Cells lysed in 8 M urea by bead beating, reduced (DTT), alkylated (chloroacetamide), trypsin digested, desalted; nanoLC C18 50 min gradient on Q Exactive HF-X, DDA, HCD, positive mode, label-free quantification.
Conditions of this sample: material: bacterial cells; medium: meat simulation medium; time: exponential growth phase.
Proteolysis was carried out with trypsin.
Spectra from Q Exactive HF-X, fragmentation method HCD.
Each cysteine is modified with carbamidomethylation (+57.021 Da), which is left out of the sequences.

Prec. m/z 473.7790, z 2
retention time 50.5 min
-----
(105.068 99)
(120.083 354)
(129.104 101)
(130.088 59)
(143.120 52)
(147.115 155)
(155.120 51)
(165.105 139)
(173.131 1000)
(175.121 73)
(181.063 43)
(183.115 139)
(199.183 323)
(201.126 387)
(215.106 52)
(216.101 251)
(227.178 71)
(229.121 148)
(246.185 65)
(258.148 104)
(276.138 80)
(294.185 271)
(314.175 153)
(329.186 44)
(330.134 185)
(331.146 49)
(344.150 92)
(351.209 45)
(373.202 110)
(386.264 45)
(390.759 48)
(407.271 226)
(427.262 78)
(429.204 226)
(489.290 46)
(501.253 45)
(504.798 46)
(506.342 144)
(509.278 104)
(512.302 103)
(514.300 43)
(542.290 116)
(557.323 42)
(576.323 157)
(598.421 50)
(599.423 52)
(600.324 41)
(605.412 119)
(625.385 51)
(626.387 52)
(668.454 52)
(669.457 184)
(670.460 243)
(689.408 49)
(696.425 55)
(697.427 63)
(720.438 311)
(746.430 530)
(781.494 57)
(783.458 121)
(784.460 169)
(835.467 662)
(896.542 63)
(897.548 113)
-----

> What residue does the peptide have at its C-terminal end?
That is lysine (K).

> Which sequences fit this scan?
1) SLGLSGWVK (0.99)

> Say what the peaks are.
- 129.10: y1-H2O
- 130.09: y1-NH3
- 147.12: y1
- 173.13: a2
- 183.12: b2-H2O
- 201.13: b2
- 246.19: y2
- 258.15: b3
- 331.15: int SGW
- 489.29: y4
- 576.32: y5
- 689.41: y6
- 746.43: y7